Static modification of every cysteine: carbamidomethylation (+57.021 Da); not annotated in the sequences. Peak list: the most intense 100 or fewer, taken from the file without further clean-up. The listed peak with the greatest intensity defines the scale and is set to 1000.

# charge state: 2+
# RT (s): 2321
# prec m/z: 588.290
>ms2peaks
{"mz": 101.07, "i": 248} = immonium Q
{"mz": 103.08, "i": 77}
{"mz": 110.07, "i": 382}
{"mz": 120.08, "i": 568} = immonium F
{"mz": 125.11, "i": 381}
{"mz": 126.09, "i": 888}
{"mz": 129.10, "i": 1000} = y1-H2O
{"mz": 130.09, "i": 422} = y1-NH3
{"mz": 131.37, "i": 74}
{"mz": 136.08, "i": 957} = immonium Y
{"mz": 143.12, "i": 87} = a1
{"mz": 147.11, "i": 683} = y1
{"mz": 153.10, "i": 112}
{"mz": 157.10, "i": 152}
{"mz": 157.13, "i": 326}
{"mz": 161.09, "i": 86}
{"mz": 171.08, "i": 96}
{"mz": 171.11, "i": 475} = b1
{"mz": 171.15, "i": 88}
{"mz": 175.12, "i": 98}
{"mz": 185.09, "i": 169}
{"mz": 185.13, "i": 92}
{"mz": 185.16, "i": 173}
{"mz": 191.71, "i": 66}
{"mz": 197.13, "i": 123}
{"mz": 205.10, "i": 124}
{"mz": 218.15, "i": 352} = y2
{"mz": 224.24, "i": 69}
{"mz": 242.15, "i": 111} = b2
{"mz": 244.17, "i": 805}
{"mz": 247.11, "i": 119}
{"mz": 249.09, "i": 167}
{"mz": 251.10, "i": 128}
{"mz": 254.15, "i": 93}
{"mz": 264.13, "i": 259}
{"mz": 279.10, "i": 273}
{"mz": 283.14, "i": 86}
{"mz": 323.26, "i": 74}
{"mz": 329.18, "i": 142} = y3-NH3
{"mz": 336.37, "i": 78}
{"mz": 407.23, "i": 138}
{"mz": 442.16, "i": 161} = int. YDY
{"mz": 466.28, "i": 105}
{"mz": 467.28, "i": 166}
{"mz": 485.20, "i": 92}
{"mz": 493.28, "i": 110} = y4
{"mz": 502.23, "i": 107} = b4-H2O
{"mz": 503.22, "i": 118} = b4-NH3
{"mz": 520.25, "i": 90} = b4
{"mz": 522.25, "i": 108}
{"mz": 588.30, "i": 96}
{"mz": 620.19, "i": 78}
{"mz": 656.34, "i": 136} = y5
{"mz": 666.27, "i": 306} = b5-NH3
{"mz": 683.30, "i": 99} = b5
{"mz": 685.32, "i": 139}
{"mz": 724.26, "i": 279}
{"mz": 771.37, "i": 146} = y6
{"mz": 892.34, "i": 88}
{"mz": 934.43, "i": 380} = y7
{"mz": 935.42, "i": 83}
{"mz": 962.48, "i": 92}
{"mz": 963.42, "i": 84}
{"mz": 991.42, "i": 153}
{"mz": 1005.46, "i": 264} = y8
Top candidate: [Acetyl]-KAYDYFQAK (prob. 0.90)
Modified residues: acetylation on the N-terminus; Elemental formula: C56H78N12O16; Matched intensity: 49%; Backbone bonds with an ion: 7 of 8; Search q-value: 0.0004; Precursor neutral mass: 1174.565 Da; Residues whose order the peaks leave open: F6-Q7

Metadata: The analysed material came from Homo sapiens. The study asks whether proteolytic degradation of podocyte cytoskeletal proteins in kidneys donated after brain death relates to post-transplant graft dysfunction. Pooled donor kidney biopsies from suboptimal and good outcome groups were separated by SDS-PAGE, and gel lanes were cut into slices for protein topography and migration analysis (PROTOMAP). Each pool was run in two aliquot lanes. Sample details: run type: fraction series; material: kidney cortex biopsy, pooled; fraction: gel slice 10. The proteins were cleaved with trypsin. Instrument for these spectra: Q Exactive HF.